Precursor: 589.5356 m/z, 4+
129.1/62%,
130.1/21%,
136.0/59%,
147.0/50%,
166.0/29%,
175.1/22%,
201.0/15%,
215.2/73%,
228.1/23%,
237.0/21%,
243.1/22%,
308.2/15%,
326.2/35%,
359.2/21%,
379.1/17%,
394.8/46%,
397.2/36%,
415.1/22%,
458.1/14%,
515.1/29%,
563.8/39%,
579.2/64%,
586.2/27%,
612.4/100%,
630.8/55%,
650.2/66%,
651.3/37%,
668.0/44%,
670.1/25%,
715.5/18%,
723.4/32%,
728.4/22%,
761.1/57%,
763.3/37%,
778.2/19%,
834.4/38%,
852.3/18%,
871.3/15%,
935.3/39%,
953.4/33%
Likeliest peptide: SSYQSIDHVDPPADQDKLPSR
Probability: 99%
Mods: none
Formula: C100H155N29O37
Error: -0.2 ppm
Share of listed intensity explained: 32%
Bond coverage: 7 of 20
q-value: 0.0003
Precursor neutral mass: 2354.113 Da
Order taken from the database: S1-Q4, S5-V9, P12-Q15, D16-K17, P19-R21
Fragment assignments: 612.4 -> y11^2+, 136.0 -> imm(Y), 630.8 -> y17^3+, 147.0 -> a2, 563.8 -> y10^2+, 763.3 -> b7-H2O, 670.1 -> y12^2+, 175.1 -> y1 or b2, 237.0 -> y4^2+, 359.2 -> y3, 715.5 -> y6

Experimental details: This one is from Xenopus laevis. Sample conditions: material: egg extract; extract: biotinylated H3.3 N-terminal tail peptide pull-down, streptavidin beads. Digest: trypsin. MS2 spectra: HCD, acquired on Orbitrap Fusion. Expect fragment mass errors of up to 0.5 m/z.